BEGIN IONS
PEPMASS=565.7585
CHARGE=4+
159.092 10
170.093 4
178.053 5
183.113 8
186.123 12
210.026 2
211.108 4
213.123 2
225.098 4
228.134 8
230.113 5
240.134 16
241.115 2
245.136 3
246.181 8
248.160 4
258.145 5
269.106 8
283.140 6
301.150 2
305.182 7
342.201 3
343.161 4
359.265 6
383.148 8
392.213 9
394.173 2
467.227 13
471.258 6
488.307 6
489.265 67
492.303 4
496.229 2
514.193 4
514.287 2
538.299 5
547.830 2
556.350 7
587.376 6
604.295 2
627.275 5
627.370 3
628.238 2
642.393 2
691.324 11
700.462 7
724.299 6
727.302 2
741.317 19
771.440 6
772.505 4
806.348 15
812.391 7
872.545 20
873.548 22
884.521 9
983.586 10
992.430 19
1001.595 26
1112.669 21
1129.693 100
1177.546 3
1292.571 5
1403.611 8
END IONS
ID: LNMHMNVQN(deam)GKWDSDPSGTK, probability 98%
Calculated mass: 2259.0049 Da | Precursor error: +0.0 ppm | Matched intensity: 37% | Cleavages seen: 14 of 19 | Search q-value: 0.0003 | Protein: Amyloid-beta precursor protein (APP, P05067) | Location: 41-60 | Protein's organism: Homo sapiens
Marked peaks:
489.27: y5
992.43: y9
741.32: b6
806.35: y8
691.32: y7
159.09: imm. W
392.21: y4
228.13: b2
383.15: internal-NMH
1403.61: y13-NH3
305.18: y3
471.26: y5-H2O
1292.57: y12
627.28: b5
248.16: y2
211.11: b2-NH3
343.16: internal-VQN(deam)
514.19: internal-NMHM
1177.55: y11
245.14: y5 2+
604.30: y6
301.15: internal-N(deam)GK
496.23: b4

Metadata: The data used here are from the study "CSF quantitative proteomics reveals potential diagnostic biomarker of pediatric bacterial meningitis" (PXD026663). The analysed material came from Homo sapiens. The sample: material: cerebrospinal fluid. The peptides result from digestion with trypsin. Acquisition was done on Q Exactive. Processing: isotope clusters collapsed and converted to charge 1; other peaks left as measured.